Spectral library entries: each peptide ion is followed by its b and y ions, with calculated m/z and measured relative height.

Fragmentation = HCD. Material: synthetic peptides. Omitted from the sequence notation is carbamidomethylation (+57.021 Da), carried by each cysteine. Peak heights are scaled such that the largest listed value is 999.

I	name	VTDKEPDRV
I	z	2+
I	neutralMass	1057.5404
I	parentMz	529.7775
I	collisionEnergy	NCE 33
peak_mz,Abundance,Annotation
201.123,150,b2
274.187,170,y2
316.150,30,b3
372.206,200,y6(2+)
429.719,220,y7(2+)
444.245,60,b4
471.238,160,b8(2+)
480.243,809,y8(2+)
486.267,999,y4
573.288,140,b5
615.310,569,y5
743.405,330,y6
785.368,20,b7
858.432,549,y7
941.469,20,b8
959.479,180,y8

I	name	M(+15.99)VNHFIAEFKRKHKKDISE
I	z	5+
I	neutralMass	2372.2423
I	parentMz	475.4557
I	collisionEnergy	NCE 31
peak_mz,Abundance,Annotation
148.060,999,y1
235.092,300,y2
247.111,30,b2
249.610,20,b4(2+)
323.144,30,b5(2+)
360.200,20,y6(2+)
361.154,90,b3
423.586,80,y10(3+)
428.730,30,y7(2+)
472.609,170,y11(3+)
498.213,70,b4
515.623,40,y12(3+)
539.302,470,y13(3+)
570.828,30,y9(2+)
576.997,270,y14(3+)
626.019,120,y15(3+)
634.875,210,y10(2+)
671.706,50,y16(3+)
708.410,110,y11(2+)
719.393,30,y6
772.931,60,y12(2+)
808.449,130,y13(2+)
864.991,50,y14(2+)

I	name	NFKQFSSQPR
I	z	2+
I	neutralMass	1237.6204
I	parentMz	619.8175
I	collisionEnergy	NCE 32
peak_mz,Abundance,Annotation
175.119,70,y1
262.119,160,b2
272.172,170,y2
390.214,50,b3
400.230,30,y3
487.262,80,y4
489.262,450,y8(2+)
518.272,140,b4
562.796,120,y9(2+)
574.294,300,y5
665.341,30,b5
721.363,669,y6
849.421,999,y7
967.463,20,b8
977.516,290,y8

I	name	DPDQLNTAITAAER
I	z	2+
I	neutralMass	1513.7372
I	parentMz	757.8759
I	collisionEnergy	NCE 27
peak_mz,Abundance,Annotation
175.119,100,y1
213.087,210,b2
304.162,90,y2
328.114,320,b3
375.199,190,y3
446.236,190,y4
456.173,739,b4
547.283,539,y5
569.257,549,b5
594.323,40,y11(2+)
651.836,20,y12(2+)
660.367,380,y6
683.299,140,b6
700.362,160,y13(2+)
731.405,450,y7
784.347,100,b7
832.452,410,y8
855.384,80,b8
946.495,999,y9
968.468,60,b9
1059.579,509,y10
1069.516,20,b10
1187.638,120,y11
1302.665,90,y12

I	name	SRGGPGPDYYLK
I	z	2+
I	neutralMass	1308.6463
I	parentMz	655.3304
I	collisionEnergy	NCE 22
peak_mz,Abundance,Annotation
147.113,500,y1
244.140,110,b2
260.197,390,y2
301.162,40,b3
358.183,60,b4
423.260,170,y3
444.204,170,b9(2+)
525.736,320,b10(2+)
582.278,310,b11(2+)
586.324,929,y4
724.337,999,b8
887.401,220,b9
952.477,40,y8
1050.464,500,b10
1066.520,100,y10
1163.548,529,b11

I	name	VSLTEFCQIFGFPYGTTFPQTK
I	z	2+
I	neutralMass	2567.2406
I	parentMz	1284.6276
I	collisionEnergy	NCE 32
peak_mz,Abundance,Annotation
187.108,40,b2
248.160,80,y2
376.219,40,y3
401.239,60,b4
473.272,999,y4
530.282,80,b5
620.340,190,y5
677.350,80,b6
721.388,170,y6
822.436,60,y7
879.457,210,y8
965.440,110,b8
1078.524,90,b9
1139.573,919,y10
1286.642,140,y11
1343.663,440,y12
1490.731,529,y13
1603.816,200,y14
1731.874,70,y15
1891.905,60,y16

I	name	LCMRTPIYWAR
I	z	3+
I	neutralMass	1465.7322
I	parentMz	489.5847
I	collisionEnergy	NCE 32
peak_mz,Abundance,Annotation
175.119,120,y1
246.156,60,y2
274.122,60,b2
281.135,10,b4(2+)
298.153,20,y4(2+)
331.659,50,b5(2+)
380.186,50,b6(2+)
403.221,20,y6(2+)
432.235,220,y3
531.796,50,y8(2+)
561.264,30,b4
595.299,480,y4
597.316,649,y9(2+)
662.311,130,b5
677.331,999,y10(2+)
708.383,60,y5
759.364,40,b6
805.436,80,y6
872.448,80,b7
906.483,40,y7
1035.511,10,b8

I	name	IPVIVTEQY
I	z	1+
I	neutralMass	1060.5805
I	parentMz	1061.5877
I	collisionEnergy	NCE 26
peak_mz,Abundance,Annotation
211.144,70,b2
310.140,110,y2
310.213,579,b3
423.297,559,b4
439.182,40,y3
522.365,999,b5
540.230,100,y4
623.413,350,b6
639.298,120,y5
752.455,549,b7
851.451,10,y7
880.514,749,b8
948.504,100,y8

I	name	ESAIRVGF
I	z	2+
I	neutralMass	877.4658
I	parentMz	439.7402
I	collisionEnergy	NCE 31
peak_mz,Abundance,Annotation
166.086,500,y1
217.082,40,b2
223.108,240,y2
322.176,40,y3
478.277,999,y4
557.304,30,b5
591.361,599,y5
662.398,719,y6
713.394,20,b7
749.430,260,y7

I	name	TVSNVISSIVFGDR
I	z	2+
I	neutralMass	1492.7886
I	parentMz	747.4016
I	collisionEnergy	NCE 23
peak_mz,Abundance,Annotation
175.119,30,y1
201.123,220,b2
288.155,50,b3
290.146,20,y2
347.167,150,y3
402.198,80,b4
494.236,200,y4
497.272,20,y9(2+)
501.267,420,b5
593.304,220,y5
614.351,110,b6
647.344,140,y12(2+)
701.383,40,b7
706.388,110,y6
788.415,30,b8
793.420,220,y7
880.452,769,y8
901.499,30,b9
993.536,999,y9
1000.567,40,b10
1092.605,130,y10
1206.648,90,y11
1293.680,410,y12